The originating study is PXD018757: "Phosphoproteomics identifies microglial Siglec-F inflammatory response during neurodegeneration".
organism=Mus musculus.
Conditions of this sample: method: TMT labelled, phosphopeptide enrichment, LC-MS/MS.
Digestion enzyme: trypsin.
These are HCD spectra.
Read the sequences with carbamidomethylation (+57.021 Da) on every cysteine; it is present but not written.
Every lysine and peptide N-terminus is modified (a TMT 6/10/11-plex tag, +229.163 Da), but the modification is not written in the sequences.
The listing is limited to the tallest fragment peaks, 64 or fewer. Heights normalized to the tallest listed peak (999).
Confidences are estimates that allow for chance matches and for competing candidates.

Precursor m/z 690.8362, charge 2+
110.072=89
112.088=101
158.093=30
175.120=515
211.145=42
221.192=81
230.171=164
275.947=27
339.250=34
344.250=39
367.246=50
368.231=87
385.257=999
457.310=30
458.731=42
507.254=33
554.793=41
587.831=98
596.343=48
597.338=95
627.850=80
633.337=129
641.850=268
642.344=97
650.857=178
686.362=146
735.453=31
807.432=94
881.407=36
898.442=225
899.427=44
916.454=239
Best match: RACS[Phospho]PDPLR
Confidence: 0.99
Modifications: phosphorylation on S4; Formula: C51[13C]4H95N17[15N]O19PS; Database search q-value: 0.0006; Organism: Mus musculus; Stretches of unproven order: R1-A2, C3-S4, P5-D6, P7-L8
Labelled peaks:
imm(R-NH3) 112.09
y1-NH3 158.09
y1 175.12
internal PL 211.15
cleaved tag 230.17
y3-H2O 367.25
y3-NH3 368.23
y3 385.26
b2 457.31
b8-H3PO4^2+ 554.79
y5 597.34
p-H3PO4^2+ 641.85
b4-H3PO4 686.36
b6-H3PO4 898.44